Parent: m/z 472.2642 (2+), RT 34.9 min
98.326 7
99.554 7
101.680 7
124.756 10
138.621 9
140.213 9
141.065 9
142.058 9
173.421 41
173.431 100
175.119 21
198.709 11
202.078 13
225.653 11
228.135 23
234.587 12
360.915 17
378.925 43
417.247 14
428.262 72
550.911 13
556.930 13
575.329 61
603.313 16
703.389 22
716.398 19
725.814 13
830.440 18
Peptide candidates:
1) LNLADIER, probability 99%
Mods: none
Formula: C40H70N12O14
Calculated mass: 942.5134 Da
Error: +0.4 ppm
Share of listed intensity explained: 18%
Order not fixed by the main ion series: A4-D5, I6-E7
Explained peaks:
* 175.119 = y1
* 417.247 = y3
* 603.313 = y5
* 716.398 = y6
* 830.440 = y7
* 228.135 = b2

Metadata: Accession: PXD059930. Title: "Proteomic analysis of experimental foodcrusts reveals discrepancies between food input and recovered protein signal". Protein cleavage by trypsin. Measured on Orbitrap Fusion (HCD).